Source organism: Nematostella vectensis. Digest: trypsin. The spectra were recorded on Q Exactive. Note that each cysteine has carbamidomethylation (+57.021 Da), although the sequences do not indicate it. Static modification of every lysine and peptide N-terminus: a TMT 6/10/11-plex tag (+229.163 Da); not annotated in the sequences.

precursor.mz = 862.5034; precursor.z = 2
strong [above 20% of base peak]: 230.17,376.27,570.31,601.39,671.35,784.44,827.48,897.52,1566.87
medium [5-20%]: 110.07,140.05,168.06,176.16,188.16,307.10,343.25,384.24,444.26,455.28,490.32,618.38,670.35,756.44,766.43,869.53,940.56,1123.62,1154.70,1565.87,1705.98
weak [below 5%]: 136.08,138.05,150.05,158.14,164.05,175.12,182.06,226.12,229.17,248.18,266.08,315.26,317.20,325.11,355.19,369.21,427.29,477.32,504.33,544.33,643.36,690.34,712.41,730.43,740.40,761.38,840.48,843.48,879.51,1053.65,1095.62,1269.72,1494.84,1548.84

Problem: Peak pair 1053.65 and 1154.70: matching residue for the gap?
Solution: Here the gap is 101.05, a match for threonine (T) with its residue mass of 101.05.

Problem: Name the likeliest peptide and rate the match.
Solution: PGADTIIPEPQK
Estimated probability: 99%

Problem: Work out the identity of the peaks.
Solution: 230.17 (whole tag), 601.39 (y3), 827.48 (y5), 897.52 (b7), 784.44 (b6), 570.31 (b4), 376.27 (y1), 671.35 (b5), 1123.62 (b9), 940.56 (y6), 756.44 (a6), 1154.70 (y8), 455.28 (b3), 384.24 (b2), 766.43 (b6-H2O), 869.53 (a7), 427.29 (a3), 504.33 (y2), 712.41 (y4-H2O), 1095.62 (a9), 1053.65 (y7), 1269.72 (y9), 730.43 (y4), 226.12 (internal PQ), 643.36 (a5), 879.51 (b7-H2O)

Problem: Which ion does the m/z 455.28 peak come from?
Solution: mz=455.28; ion=b3; description=the first 3 residues (PGA), charge 1+